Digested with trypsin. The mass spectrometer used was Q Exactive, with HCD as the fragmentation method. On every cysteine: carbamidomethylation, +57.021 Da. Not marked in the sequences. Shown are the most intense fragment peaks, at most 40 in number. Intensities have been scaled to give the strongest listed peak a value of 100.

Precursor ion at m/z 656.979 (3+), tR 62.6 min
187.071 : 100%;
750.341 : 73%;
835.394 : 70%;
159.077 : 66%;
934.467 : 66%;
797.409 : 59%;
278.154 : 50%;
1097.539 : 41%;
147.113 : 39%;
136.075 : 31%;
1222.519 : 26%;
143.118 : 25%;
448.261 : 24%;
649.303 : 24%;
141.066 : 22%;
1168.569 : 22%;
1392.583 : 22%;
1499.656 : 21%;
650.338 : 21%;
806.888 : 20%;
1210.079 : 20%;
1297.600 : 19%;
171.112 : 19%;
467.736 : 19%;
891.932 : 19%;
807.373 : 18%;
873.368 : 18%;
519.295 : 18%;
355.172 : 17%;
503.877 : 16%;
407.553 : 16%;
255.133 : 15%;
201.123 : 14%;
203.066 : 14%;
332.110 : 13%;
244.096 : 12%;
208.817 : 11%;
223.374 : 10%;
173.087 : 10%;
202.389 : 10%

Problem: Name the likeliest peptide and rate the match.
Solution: GELGLSDEAYHFMAGLMK (confidence 99%)

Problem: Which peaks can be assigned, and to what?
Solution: 147.113 [y1], 278.154 [y2], 448.261 [y4], 519.295 [y5], 650.338 [y6], 797.409 [y7], 934.467 [y8], 467.736 [y8++], 1097.539 [y9], 1168.569 [y10], 1297.600 [y11], 649.303 [y11++], 1499.656 [y13], 750.341 [y13++], 806.888 [y14++], 835.394 [y15++], 891.932 [y16++], 187.071 [b2], 159.077 [a2], 143.118 [internal LG-CO], 171.112 [internal LG], 201.123 [internal LS], 203.066 [internal SD], 332.110 [internal SDE], 136.075 [imm Y]